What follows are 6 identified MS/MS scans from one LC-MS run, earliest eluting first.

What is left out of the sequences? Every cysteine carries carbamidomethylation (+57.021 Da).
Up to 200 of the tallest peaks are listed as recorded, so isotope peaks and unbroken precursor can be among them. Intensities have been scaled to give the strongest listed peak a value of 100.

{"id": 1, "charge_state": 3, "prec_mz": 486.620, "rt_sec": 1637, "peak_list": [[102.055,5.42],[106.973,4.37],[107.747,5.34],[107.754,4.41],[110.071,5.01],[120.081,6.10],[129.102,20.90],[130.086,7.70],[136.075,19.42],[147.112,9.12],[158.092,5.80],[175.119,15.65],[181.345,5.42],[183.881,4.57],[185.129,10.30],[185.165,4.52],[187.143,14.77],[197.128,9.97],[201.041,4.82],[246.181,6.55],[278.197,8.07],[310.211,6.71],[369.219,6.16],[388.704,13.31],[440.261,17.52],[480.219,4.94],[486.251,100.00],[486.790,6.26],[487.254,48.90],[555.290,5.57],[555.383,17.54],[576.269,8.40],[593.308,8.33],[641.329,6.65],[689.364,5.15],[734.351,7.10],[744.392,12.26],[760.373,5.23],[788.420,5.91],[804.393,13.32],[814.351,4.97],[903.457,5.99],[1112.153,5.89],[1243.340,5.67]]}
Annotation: 147.112 y1; 246.181 y2; 555.383 y5; 278.197 y5^2; 641.329 b6; 804.393 b7; 903.457 b8; 129.102 y1-H2O; 130.086 y1-NH3; 310.211 int(PVL); 136.075 immonium Y
Possible peptides: {"KRPDSGYVPVLVK": "90%"}
Explained intensity: 24% | Bond coverage: 5 of 12 | Observed mass: 1456.838 Da

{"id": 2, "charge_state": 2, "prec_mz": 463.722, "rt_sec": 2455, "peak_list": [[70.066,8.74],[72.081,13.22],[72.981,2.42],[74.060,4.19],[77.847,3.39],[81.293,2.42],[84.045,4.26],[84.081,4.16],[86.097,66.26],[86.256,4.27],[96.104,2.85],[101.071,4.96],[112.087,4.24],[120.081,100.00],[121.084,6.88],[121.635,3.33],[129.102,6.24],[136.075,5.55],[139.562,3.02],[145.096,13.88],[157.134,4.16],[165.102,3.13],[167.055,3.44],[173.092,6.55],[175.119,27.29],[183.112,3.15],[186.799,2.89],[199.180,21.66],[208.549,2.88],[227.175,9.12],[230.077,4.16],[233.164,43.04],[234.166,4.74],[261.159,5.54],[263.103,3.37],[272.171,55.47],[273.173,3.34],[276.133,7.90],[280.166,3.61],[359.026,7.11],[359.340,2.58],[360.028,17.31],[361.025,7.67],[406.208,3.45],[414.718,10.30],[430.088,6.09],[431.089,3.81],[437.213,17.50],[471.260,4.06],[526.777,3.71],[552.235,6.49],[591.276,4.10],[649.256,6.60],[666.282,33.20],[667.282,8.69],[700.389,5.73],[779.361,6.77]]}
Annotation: 175.119 y1; 437.213 y3; 552.235 y4; 666.282 y5; 779.361 y6; 261.159 b2; 649.256 y5-NH3; 233.164 a2; 230.077 int(ND); 263.103 int(DF); 86.097 immonium L/I; 112.087 immonium R-NH3; 120.081 immonium F; 121.084 immonium F 13C; 234.166 a2 13C; 667.282 y5 13C
Possible peptides: {"FLNDFDR": "99%"}
Explained intensity: 54% | Bond coverage: 5 of 6 | Observed mass: 925.429 Da

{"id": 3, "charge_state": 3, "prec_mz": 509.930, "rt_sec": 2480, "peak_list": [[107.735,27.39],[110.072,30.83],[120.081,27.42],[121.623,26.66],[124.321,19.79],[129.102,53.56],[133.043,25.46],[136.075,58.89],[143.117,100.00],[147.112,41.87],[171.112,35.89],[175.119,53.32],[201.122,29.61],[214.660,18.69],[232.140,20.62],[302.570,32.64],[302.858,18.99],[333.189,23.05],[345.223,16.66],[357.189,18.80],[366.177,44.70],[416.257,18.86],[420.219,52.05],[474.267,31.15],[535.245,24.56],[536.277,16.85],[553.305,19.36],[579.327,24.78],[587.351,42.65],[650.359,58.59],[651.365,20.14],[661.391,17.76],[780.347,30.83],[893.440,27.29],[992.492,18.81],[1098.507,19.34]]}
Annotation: 175.119 y1; 232.140 y2; 333.189 y3; 420.219 y4; 535.245 y5; 780.347 y8; 893.440 y9; 992.492 y10; 171.112 b2; 536.277 b5; 143.117 a2; 366.177 int(DIH); 110.072 immonium H
Possible peptides: {"GLDIHVIASSDSTGR": "99%"}
Explained intensity: 42% | Bond coverage: 9 of 14 | Observed mass: 1526.768 Da

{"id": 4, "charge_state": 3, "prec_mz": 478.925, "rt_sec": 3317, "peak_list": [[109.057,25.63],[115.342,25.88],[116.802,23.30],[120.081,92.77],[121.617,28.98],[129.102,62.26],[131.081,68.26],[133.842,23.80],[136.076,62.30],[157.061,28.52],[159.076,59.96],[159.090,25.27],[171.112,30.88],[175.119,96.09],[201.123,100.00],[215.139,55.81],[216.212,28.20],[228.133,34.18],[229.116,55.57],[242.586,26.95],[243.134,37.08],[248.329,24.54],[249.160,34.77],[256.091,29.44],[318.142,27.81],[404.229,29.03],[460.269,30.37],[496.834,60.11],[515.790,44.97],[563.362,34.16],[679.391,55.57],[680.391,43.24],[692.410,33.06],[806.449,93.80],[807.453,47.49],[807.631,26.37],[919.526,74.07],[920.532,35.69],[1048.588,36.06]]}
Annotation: 175.119 y1; 563.362 y4; 692.410 y5; 806.449 y6; 919.526 y7; 460.269 y7^2; 1048.588 y8; 159.076 b2; 515.790 y8-H2O^2; 256.091 b3-H2O; 131.081 a2; 201.123 int(DL-CO); 215.139 int(LE-CO); 228.133 int(IN); 229.116 int(DL); 243.134 int(LE); 120.081 immonium F; 807.453 y6 13C; 920.532 y7 13C
Possible peptides: {"ASDLEINELFKR": "99%"}
Explained intensity: 60% | Bond coverage: 7 of 11 | Observed mass: 1433.753 Da

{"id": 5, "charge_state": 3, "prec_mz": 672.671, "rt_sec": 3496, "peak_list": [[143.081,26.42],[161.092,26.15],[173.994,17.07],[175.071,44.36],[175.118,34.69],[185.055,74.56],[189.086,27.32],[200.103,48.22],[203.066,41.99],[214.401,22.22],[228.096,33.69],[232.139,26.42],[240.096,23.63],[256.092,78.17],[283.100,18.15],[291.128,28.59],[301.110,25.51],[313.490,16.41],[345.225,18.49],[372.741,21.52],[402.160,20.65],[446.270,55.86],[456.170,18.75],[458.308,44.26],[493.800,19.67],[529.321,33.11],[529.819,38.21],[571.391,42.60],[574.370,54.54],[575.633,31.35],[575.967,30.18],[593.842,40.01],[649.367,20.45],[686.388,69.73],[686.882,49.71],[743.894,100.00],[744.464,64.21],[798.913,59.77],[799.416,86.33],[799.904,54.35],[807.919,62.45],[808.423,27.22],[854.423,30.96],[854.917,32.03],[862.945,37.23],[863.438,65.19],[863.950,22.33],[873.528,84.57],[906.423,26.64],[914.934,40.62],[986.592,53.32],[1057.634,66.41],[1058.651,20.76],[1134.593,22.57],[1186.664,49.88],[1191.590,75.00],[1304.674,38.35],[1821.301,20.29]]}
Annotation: 175.118 y1; 232.139 y2; 345.225 y3; 446.270 y4; 574.370 y5; 744.464 y7; 372.741 y7^2; 873.528 y8; 986.592 y9; 493.800 y9^2; 1057.634 y10; 529.321 y10^2; 1186.664 y11; 593.842 y11^2; 686.388 y13^2; 743.894 y14^2; 807.919 y15^2; 203.066 b2; 402.160 b4; 649.367 y12-NH3^2; 798.913 y15-H2O^2; 799.416 y15-NH3^2; 862.945 y16-H2O^2; 863.438 y16-NH3^2; 185.055 b2-H2O; 256.092 b3-H2O; 175.071 a2; 200.103 int(AQ); 529.819 y10^2 13C; 808.423 y15^2 13C
Possible peptides: {"DSAQQDGQEALEGLKTLGR": "99%"}
Explained intensity: 63% | Bond coverage: 14 of 18 | Observed mass: 2014.991 Da
Probable co-eluting peptide: STNGDTHLGGEDFDIALVR [z=3] - 189.086 b2; 458.308 y4; 571.391 y5; 1191.590 y11; 1304.674 y12

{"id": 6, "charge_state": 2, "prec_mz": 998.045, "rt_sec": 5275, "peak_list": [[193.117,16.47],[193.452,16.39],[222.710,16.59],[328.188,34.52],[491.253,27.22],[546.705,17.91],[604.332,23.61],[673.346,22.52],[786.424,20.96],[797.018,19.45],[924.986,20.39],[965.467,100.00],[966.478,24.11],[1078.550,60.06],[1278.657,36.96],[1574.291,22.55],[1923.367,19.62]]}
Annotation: 965.467 y10; 1078.550 y11; 1278.657 y13; 328.188 b3; 491.253 b4; 604.332 b5; 786.424 b7-H2O; 966.478 y10 13C
Possible peptides: {"DIVYLLSIIPSASAYNAGK": "90%"}
Explained intensity: 66% | Bond coverage: 6 of 18 | Observed mass: 1994.075 Da

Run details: Sample origin: Aspergillus brasiliensis CBS 101740. Shotgun proteomics compared Aspergillus brasiliensis conidia exposed to a high-fluence pulsed-light treatment (xenon lamp) with untreated conidia, to assess molecular alterations such as oxidative damage. Four biological replicates per condition, label-free. Experimental condition: strain: CBS 101740; material: conidia; treatment: untreated control; dose: 0 J/cm2. Digested with trypsin. Spectrometer: Q Exactive HF.